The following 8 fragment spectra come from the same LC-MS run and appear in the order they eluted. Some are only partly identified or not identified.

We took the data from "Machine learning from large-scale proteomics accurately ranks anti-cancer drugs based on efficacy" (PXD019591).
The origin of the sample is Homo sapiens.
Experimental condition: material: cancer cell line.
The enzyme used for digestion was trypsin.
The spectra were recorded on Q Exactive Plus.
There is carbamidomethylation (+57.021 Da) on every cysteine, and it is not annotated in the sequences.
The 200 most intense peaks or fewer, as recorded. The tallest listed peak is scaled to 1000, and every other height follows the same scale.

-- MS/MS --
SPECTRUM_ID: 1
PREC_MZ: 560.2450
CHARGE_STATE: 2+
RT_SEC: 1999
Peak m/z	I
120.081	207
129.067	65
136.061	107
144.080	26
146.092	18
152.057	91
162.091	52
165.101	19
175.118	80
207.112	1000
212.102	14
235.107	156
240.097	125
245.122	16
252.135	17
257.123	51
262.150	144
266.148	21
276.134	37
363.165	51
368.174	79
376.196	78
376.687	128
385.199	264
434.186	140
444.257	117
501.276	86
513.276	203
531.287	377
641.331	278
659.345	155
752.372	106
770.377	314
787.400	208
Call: SFQQSS(+79.97)LSR
Estimated probability: 90%
Other contenders: SFQQS(+79.97)SLSR (10%)
Positional isomers that this scan does not fully resolve.
Elemental formula: C43H71N14O19P
Calculated mass: 1118.4758 Da
Precursor error: -0.3 ppm
Assignments for the leading candidate:
- 120.081: imm(F)
- 175.118: y1
- 207.112: a2
- 235.107: b2
- 245.122: y2-NH3
- 257.123: internal QQ
- 262.150: y2
- 266.148: y5-H3PO4++
- 276.134: internal FQ
- 363.165: b3
- 434.186: y7-H2O++
- 444.257: y4-H3PO4
- 531.287: y5-H3PO4
- 659.345: y6-H3PO4
- 787.400: y7-H3PO4

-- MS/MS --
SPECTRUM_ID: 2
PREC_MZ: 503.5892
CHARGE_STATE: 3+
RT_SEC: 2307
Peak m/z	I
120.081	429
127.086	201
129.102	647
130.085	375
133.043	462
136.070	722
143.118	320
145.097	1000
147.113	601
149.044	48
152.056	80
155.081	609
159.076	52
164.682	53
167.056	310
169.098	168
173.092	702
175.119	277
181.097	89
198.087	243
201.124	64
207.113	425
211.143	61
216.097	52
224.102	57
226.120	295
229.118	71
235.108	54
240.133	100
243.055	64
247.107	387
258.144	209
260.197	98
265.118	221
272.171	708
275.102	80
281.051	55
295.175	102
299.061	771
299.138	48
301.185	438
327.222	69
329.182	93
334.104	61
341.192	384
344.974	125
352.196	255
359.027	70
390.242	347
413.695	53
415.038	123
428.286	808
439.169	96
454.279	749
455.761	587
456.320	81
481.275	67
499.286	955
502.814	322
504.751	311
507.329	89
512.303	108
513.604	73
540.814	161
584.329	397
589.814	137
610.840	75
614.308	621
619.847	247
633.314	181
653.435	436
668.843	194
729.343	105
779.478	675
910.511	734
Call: ATASGIMGS(+79.97)PKPAIK
Estimated probability: 99%
Elemental formula: C62H110N17O22PS
Calculated mass: 1507.7470 Da
Precursor error: -0.8 ppm
Assignments:
- 129.102: y1-H2O
- 130.085: y1-NH3
- 145.097: a2
- 147.113: y1
- 155.081: b2-H2O
- 159.076: internal AS
- 169.098: internal PA
- 173.092: b2
- 198.087: internal ASG-H2O
- 216.097: internal ASG
- 226.120: b3-H2O
- 240.133: internal SGI-H2O
- 258.144: internal SGI
- 260.197: y2
- 327.222: y6++
- 329.182: internal ASGI
- 390.242: y8-H3PO4++
- 428.286: y4
- 455.761: y9-H3PO4++
- 507.329: internal PKPAI
- 512.303: y10-H3PO4++
- 540.814: y11-H3PO4++
- 584.329: y12-H3PO4++
- 589.814: y11++
- 619.847: y13-H3PO4++
- 633.314: y12++
- 653.435: y6
- 668.843: y13++
- 779.478: y8-H3PO4
- 910.511: y9-H3PO4

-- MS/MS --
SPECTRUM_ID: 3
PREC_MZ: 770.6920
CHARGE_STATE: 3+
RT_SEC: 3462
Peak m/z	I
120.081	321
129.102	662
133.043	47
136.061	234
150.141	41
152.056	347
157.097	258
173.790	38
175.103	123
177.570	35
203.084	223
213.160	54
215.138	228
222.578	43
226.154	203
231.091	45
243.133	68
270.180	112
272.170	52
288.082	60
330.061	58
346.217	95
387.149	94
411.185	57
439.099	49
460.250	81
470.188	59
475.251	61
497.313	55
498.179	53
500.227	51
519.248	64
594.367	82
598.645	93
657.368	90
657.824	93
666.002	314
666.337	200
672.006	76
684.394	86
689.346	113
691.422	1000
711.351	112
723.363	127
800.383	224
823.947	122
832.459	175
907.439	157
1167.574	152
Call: GVLEGDDVLFYDES(+79.97)PPPRPK
Estimated probability: 90%
Elemental formula: C101H153N24O36P
Calculated mass: 2309.0617 Da
Precursor error: -3.3 ppm
Assignments:
- 120.081: imm(F)
- 129.102: a2
- 157.097: b2
- 213.160: internal VL
- 215.138: internal LE-CO
- 226.154: y2-H2O
- 243.133: internal LE
- 270.180: b3
- 288.082: internal GDD
- 346.217: y6++
- 387.149: internal GDDV
- 475.251: internal DVLF
- 497.313: y4
- 594.367: y5
- 657.824: y11-H3PO4++
- 691.422: y6
- 907.439: y16-H3PO4++
- 1167.574: y10-H3PO4

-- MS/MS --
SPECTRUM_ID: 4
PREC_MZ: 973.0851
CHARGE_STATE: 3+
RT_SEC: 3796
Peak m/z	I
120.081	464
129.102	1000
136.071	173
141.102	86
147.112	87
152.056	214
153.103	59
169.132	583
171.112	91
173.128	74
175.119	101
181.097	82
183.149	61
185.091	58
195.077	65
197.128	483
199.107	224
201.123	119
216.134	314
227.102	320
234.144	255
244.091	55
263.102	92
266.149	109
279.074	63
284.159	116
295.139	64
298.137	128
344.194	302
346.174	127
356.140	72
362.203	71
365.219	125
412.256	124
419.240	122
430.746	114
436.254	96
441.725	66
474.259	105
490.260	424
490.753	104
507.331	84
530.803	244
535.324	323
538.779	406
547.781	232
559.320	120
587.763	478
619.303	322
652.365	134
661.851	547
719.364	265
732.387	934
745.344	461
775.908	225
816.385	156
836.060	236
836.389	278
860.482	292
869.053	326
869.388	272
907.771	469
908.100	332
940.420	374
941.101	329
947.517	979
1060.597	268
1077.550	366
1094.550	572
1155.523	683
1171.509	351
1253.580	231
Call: KSPVFS(+79.97)DEDS(+79.97)DLDFDISKLEQQSK
Estimated probability: 95%
Elemental formula: C119H187N29O52P2
Calculated mass: 2916.2355 Da
Precursor error: -0.7 ppm
Assignments:
- 120.081: imm(F)
- 129.102: y1-H2O
- 147.112: y1
- 199.107: b2-NH3
- 216.134: b2
- 234.144: y2
- 266.149: internal SPV-H2O
- 284.159: internal SPV
- 344.194: y3-H2O
- 362.203: y3
- 412.256: b4
- 430.746: y7++
- 474.259: y8++
- 490.260: y4
- 530.803: y9++
- 559.320: b5
- 619.303: y5
- 661.851: y11++
- 719.364: y12++
- 732.387: y6
- 775.908: y13++
- 860.482: y7
- 940.420: precursor-H3PO4+++
- 947.517: y8
- 1060.597: y9

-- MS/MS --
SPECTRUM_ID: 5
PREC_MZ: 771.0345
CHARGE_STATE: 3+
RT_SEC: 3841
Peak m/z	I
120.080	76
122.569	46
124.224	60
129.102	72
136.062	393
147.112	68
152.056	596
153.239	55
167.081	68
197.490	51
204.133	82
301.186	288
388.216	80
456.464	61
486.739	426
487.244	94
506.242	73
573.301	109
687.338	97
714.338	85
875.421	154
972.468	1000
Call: VGS(+79.97)PLDYSLVDLPSTNGQSPGK
Estimated probability: 65%
Other contenders: VGSPLDYS(+79.97)LVDLPSTNGQSPGK (15%); VGSPLDY(+79.97)SLVDLPSTNGQSPGK (5%)
Positional isomers that this scan does not fully resolve.
Assignments for the leading candidate:
- 129.102: a2
- 147.112: y1
- 204.133: y2
- 301.186: y3
- 388.216: y4
- 486.739: y10++
- 487.244: y10++ iso1
- 573.301: y6
- 687.338: y7
- 714.338: b7-H3PO4
- 875.421: y9
- 972.468: y10

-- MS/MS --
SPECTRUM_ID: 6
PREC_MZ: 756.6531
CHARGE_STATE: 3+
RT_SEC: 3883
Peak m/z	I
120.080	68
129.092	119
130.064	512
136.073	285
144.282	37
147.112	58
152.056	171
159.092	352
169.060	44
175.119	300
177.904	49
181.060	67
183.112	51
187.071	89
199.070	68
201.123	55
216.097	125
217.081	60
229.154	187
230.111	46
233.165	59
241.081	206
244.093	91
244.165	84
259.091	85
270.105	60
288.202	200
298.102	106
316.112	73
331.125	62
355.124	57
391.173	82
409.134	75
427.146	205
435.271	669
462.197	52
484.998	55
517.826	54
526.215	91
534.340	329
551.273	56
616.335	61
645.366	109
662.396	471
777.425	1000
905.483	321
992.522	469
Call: EGEEVYS(+79.97)WSESQDQVFLR
Estimated probability: 50%
Other contenders: EGEEVYSWS(+79.97)ESQDQVFLR (30%); EGEEVY(+79.97)SWSESQDQVFLR (10%)
Positional isomers that this scan does not fully resolve.
Assignments for the leading candidate:
- 120.080: imm(F)
- 136.073: imm(Y)
- 159.092: imm(W)
- 169.060: b2-H2O
- 175.119: y1
- 187.071: b2
- 199.070: internal SE-H2O
- 216.097: internal SQ
- 217.081: internal SE
- 241.081: internal EE-H2O
- 244.093: internal QD
- 259.091: internal EE
- 288.202: y2
- 298.102: b3-H2O
- 316.112: b3
- 331.125: internal SQD
- 427.146: b4-H2O
- 435.271: y3
- 526.215: b5-H2O
- 534.340: y4
- 645.366: y5-NH3
- 662.396: y5
- 777.425: y6
- 905.483: y7
- 992.522: y8

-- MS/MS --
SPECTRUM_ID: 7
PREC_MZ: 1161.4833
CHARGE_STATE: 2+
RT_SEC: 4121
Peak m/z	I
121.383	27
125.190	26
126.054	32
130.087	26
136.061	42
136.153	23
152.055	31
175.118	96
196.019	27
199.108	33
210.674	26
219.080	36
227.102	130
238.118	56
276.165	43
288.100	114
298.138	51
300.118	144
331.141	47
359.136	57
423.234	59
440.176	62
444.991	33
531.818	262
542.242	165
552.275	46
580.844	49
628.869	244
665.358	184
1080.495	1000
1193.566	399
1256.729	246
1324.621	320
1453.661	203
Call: SMS(+79.97)APSDLEMIGNEDLEFTR
Estimated probability: 70%
Other contenders: SMSAPS(+79.97)DLEMIGNEDLEFTR (25%)
Positional isomers that this scan does not fully resolve.
Assignments for the leading candidate:
- 175.118: y1
- 219.080: b2
- 276.165: y2
- 288.100: b3-H3PO4
- 300.118: internal PSD
- 359.136: b4-H3PO4
- 423.234: y3
- 542.242: internal PSDLE
- 552.275: y4
- 665.358: y5
- 1080.495: y9
- 1193.566: y10
- 1324.621: y11
- 1453.661: y12

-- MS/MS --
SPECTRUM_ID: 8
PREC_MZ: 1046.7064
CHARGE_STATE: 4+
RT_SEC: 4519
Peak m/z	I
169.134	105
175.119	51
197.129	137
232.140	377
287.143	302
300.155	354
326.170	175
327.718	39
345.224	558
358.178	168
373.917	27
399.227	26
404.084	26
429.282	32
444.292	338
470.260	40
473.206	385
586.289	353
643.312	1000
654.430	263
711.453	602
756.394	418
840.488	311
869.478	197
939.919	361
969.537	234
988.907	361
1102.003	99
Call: (+42.01)-MLADLGLIGTIGEDDEVPVEPES(+79.97)DS(+79.97)GDEEEEGPIVLGR
Estimated probability: 75%
Other contenders: (+42.01)-MLADLGLIGT(+79.97)IGEDDEVPVEPESDS(+79.97)GDEEEEGPIVLGR (10%); (+42.01)-MLADLGLIGT(+79.97)IGEDDEVPVEPES(+79.97)DSGDEEEEGPIVLGR (10%)
Positional isomers that this scan does not fully resolve.
Assignments for the leading candidate:
- 169.134: internal VP-CO
- 175.119: y1
- 197.129: internal VP
- 232.140: y2
- 287.143: b2
- 300.155: internal LAD
- 326.170: internal EVP
- 327.718: y6++
- 345.224: y3
- 358.178: b3
- 444.292: y4
- 473.206: b4
- 586.289: b5
- 643.312: b6
- 654.430: y6
- 711.453: y7
- 756.394: b7
- 840.488: y8
- 869.478: b8
- 969.537: y9
- 988.907: y18-H3PO4++